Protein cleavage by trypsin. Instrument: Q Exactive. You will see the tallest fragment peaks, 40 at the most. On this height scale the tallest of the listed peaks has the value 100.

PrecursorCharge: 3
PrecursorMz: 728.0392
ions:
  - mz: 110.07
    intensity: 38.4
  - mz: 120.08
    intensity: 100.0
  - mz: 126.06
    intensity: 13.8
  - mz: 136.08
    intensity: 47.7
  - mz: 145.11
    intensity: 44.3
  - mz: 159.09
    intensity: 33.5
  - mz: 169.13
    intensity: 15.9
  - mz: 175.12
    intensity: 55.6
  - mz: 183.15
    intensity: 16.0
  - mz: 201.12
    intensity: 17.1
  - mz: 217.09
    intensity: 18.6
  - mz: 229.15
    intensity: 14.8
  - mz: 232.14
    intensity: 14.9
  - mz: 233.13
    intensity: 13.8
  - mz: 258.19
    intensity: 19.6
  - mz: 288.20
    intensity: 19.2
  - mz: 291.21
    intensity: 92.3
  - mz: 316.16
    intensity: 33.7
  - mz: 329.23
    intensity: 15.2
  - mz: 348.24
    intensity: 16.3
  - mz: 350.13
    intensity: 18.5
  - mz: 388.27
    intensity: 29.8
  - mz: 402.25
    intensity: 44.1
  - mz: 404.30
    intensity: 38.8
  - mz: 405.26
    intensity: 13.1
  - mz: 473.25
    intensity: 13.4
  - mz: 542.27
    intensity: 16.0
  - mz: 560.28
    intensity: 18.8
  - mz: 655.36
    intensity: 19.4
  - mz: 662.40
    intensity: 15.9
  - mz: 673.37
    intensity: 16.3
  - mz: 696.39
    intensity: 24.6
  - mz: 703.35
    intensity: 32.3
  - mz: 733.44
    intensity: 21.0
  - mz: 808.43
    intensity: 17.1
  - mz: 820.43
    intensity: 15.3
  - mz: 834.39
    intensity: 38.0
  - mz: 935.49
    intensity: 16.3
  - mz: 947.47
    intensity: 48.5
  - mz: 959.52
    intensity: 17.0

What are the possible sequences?
1) (itraq4)-LLFSGASDNSVIMWDIGGR: 0.99

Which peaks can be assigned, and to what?
immonium F 120.08
whole tag 145.11
immonium W 159.09
y1 175.12
y2 232.14
b1 258.19
y4 402.25
b5 662.40
y6 703.35
b6 733.44
y7 834.39
b8 935.49
y8 947.47